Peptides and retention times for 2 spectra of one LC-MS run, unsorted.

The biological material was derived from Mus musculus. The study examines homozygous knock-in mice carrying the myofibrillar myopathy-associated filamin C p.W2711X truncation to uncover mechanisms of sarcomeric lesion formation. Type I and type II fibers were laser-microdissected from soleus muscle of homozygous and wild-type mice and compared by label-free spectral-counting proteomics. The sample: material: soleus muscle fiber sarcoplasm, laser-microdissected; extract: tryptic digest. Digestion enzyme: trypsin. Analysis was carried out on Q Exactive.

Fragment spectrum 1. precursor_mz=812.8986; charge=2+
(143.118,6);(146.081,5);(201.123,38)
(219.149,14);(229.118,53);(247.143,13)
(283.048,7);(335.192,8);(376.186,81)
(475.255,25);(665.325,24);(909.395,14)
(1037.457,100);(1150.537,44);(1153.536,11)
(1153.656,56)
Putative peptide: DIFVLGAEDGC(cam)ISTK
Match confidence: 99%
Close rivals: none
Fragment annotation: 1037.457 (y10); 376.186 (b3); 229.118 (b2); 1150.537 (y11); 201.123 (a2); 475.255 (b4); 665.325 (y6); 909.395 (y8); 219.149 (internal FV-CO); 247.143 (internal FV); 335.192 (y3)
RT: 76.9 min

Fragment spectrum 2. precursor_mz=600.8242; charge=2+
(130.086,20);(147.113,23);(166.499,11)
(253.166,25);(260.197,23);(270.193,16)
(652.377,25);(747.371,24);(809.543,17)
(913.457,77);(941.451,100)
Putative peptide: LRPSPTC(cam)EIK
Match confidence: 99%
Close rivals: none
Fragment annotation: 941.451 (b8); 913.457 (a8); 253.166 (b2-NH3); 652.377 (b6); 747.371 (y6); 147.113 (y1); 260.197 (y2); 130.086 (y1-NH3); 270.193 (b2)
RT: 25.2 min